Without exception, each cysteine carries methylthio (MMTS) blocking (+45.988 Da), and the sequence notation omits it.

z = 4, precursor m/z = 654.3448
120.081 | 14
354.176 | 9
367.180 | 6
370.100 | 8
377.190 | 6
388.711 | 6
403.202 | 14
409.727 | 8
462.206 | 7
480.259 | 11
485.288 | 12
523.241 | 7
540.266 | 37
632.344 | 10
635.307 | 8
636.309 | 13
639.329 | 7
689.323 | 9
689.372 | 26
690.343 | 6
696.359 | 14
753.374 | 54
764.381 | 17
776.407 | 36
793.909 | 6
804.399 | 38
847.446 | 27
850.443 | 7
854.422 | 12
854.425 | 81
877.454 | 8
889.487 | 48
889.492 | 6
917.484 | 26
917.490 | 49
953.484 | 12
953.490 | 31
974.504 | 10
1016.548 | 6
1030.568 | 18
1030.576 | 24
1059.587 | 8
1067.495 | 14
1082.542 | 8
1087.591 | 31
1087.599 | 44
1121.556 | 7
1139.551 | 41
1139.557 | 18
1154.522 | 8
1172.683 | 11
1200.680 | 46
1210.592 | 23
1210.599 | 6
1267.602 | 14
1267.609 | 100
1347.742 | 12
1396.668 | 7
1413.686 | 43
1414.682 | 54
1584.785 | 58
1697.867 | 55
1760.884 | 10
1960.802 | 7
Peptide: APLSHSNPILGLFGAGEVTGGVHGGNR
Confidence: almost certain
Error: +3.4 ppm
Explained intensity: 60%
Annotation:
ion	m/z
immonium F	120.081
b7(2+)	354.176
y8(2+)	377.190
y4	403.202
y5-NH3	523.241
y5	540.266
int(PLSHSN)	636.309
y6	639.329
y7	696.359
y8	753.374
y16(2+)	764.381
a8	776.407
b8	804.399
y9	854.422
a9	889.487
b9	917.484
y10	953.490
b10	1030.568
a11	1059.587
y11	1082.542
b11	1087.591
y12	1139.557
a12	1172.683
b12	1200.680
y13	1210.592
y14	1267.609
b13	1347.742
y15-H2O	1396.668
y15	1414.682
y17	1584.785
y18	1697.867

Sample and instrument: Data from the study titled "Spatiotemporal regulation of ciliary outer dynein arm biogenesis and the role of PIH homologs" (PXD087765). Source organism: Trypanosoma brucei. The study examines how PIH proteins, acting as cytoplasmic assembly factors, contribute to outer dynein arm assembly in Trypanosoma brucei. Proximity labelling (BioID) of four PIH proteins was performed, and cytosolic outer dynein arm complexes were pulled down via YFP-tagged intermediate chain IC1 from wild-type and PIH1D1 RNAi-depleted cells (72 h induction) to identify interactors. The sample: genotype: PIH1D1 RNAi knockdown. Peptides were produced with trypsin as the protease. Instrument used: TripleTOF 5600.